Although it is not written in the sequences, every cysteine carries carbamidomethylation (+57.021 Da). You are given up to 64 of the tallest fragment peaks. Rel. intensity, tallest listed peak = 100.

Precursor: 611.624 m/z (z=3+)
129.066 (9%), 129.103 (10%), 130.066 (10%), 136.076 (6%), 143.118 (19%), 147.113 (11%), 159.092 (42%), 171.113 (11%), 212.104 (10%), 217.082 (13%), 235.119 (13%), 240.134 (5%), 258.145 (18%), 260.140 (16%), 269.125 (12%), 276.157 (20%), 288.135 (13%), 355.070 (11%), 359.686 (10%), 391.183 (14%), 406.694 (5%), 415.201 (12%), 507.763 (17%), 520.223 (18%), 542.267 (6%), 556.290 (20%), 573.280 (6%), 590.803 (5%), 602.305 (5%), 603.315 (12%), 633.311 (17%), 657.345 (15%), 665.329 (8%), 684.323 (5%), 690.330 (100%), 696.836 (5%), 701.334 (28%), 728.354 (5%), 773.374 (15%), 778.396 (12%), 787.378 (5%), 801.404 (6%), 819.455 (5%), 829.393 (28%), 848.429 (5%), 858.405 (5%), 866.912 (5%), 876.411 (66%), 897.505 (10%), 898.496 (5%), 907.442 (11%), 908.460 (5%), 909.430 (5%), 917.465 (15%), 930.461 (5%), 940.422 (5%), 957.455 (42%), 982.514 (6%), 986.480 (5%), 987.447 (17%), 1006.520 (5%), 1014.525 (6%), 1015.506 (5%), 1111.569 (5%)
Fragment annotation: 147.113: y1, 276.157: y2, 391.183: y3, 520.223: y4, 633.311: y5, 690.330: y6, 876.411: y7, 773.374: y12^2+, 288.135: b2, 573.280: b4, 701.334: b5, 829.393: b6, 415.201: b6^2+, 957.455: b7, 129.103: y1-H2O, 258.145: y2-H2O, 130.066: y2-NH3^2+, 858.405: y7-H2O, 987.447: y8-NH3, 406.694: b6-NH3^2+, 940.422: b7-NH3, 260.140: a2, 801.404: a6, 143.118: internal-GL-CO, 171.113: internal-GL, 542.267: internal-REQQ, 159.092: immonium W
Hits:
#1 TWREQQQWGLEDEK (secure)
Bonds covered: 11 of 13
Measured neutral mass: 1831.850 Da
Stretches of unproven order: T1-W2, R3-E4

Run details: This one is from Homo sapiens. The protein sample was treated with trypsin for digestion. MS2 fragmentation method: HCD.